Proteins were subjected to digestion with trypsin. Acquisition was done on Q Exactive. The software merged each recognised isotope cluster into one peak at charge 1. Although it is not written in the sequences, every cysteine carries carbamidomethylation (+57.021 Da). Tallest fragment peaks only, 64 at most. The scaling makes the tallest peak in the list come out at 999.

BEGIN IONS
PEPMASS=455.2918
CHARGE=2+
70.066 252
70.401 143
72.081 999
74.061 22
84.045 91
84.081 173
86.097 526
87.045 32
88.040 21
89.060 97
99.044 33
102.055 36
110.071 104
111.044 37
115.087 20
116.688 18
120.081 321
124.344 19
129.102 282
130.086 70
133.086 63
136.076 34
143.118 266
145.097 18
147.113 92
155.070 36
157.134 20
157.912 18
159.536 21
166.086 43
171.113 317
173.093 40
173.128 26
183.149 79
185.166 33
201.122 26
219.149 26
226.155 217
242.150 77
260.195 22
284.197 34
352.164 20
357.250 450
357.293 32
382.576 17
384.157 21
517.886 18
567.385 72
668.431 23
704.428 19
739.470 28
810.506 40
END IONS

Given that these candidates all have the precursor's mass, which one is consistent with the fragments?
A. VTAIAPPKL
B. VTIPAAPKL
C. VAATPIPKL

C
A count of matched b and y ions gives 4 for A, 4 for B and 9 for C.

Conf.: 99%
Peaks accounted for:
72.081  immonium V
86.097  immonium L/I
357.250  y3
171.113  b2
143.118  a2
70.066  immonium P
226.155  int(PK)
84.081  immonium K-NH3
242.150  b3
567.385  y5
173.093  int(AT)
810.506  y8
284.197  y5(2+)
739.470  y7
668.431  y6
74.061  immonium T
260.195  y2
145.097  int(AT-CO)